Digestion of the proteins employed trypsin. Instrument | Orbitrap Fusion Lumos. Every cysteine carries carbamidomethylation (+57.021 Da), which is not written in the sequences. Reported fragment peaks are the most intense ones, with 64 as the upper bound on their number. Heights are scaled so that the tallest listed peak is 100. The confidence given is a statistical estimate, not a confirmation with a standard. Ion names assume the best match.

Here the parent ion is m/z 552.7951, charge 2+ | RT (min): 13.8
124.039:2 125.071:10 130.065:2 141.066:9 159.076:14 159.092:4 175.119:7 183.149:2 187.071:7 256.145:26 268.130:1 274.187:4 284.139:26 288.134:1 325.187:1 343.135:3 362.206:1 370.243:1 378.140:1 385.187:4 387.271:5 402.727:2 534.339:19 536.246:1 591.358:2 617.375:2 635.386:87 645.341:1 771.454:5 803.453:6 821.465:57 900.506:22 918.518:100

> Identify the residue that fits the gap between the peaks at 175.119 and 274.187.
They sit 99.068 apart, and that matches valine (V) (residue mass 99.068).

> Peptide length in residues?
Residue count: 9.

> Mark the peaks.
* 175.119 = y1
* 274.187 = y2
* 387.271 = y3
* 534.339 = y4
* 635.386 = y5
* 821.465 = y6
* 918.518 = y7
* 187.071 = b2
* 370.243 = y3-NH3
* 617.375 = y5-H2O
* 803.453 = y6-H2O
* 402.727 = y6-NH3^2
* 900.506 = y7-H2O
* 159.076 = a2
* 256.145 = PW-CO internal
* 284.139 = PW internal
* 288.134 = WT internal
* 362.206 = TFL internal
* 385.187 = PWT internal
* 645.341 = PWTFL internal
* 159.092 = imm W

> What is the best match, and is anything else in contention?
GEPWTFLVR
Est. probability: 0.99